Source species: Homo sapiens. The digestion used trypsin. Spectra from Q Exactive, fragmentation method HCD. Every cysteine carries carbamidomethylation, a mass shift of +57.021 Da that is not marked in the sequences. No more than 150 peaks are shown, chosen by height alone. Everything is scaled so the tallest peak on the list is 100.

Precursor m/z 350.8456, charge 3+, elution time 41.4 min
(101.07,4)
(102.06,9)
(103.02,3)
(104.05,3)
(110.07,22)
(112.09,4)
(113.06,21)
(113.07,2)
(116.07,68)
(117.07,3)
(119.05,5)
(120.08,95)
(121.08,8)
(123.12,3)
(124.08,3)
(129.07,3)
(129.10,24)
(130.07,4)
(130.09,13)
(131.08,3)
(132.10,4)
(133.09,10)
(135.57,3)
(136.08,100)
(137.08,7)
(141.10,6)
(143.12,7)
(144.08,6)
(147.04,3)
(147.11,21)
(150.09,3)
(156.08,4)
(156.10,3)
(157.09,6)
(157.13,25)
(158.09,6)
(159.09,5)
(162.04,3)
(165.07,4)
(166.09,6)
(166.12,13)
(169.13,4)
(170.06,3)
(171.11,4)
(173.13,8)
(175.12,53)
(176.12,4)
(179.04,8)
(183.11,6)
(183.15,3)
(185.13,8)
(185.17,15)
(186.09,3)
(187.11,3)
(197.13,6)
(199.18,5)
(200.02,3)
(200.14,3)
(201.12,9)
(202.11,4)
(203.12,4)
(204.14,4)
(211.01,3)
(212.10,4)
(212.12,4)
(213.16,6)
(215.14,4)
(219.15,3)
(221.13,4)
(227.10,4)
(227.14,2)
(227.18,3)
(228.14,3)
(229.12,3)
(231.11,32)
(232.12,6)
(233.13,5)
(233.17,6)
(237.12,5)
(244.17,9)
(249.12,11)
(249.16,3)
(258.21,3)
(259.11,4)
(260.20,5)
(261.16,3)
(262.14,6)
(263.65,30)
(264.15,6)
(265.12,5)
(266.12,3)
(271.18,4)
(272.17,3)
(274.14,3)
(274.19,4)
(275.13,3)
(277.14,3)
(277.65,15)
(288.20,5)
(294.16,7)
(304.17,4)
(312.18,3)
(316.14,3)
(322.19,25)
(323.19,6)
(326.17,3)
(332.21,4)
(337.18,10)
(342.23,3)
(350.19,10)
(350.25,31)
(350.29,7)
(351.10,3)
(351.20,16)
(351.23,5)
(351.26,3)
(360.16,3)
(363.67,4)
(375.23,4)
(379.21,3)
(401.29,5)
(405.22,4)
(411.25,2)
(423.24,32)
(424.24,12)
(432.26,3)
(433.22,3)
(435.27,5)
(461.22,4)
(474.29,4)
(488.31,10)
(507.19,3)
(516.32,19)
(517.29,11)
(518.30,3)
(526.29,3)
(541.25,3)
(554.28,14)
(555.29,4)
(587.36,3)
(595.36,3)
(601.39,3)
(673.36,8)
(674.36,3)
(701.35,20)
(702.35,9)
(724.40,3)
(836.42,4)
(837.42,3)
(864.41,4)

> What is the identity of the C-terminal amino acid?
It is proline (P).

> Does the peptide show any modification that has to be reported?
No, there is none to report.

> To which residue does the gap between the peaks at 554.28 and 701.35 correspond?
Gap: 147.07 | Match: phenylalanine (F) | Residue mass: 147.07

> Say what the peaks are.
  116.07 y1
  187.11 y2
  294.16 b2
  554.28 b4
  277.65 b4(2+)
  701.35 b5
  277.14 b2-NH3
  526.29 a4
  673.36 a5
  110.07 immonium H
  112.09 immonium R-NH3
  120.08 immonium F
  136.08 immonium Y
  117.07 y1 13C
  121.08 immonium F 13C
  137.08 immonium Y 13C
  555.29 b4 13C
  674.36 a5 13C
  702.35 b5 13C

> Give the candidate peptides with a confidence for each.
RHPYFYAP, probability 0.95

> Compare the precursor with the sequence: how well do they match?
Theoretical m/z = 350.8434, thus error = +6.3 ppm.